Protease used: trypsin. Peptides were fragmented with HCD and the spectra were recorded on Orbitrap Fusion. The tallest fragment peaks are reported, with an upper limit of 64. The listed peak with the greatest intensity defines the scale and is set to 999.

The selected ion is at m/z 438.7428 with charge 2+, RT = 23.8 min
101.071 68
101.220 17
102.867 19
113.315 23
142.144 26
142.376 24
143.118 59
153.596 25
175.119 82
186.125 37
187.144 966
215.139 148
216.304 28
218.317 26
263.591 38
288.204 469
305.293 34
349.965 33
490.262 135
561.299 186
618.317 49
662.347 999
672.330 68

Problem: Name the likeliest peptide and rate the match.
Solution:
1) TLTASDLR (firm)

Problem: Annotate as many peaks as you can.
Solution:
mz,ion
175.119,y1
187.144,a2
215.139,b2
288.204,y2
490.262,y4
561.299,y5
662.347,y6

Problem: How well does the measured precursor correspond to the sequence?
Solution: Against the calculated m/z of 438.7429, the error is -0.2 ppm.

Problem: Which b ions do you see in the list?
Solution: b2.

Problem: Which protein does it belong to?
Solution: NMT1/THI5 like protein (FEAC_16880, A0A0D8FTJ8), residues 143 to 150.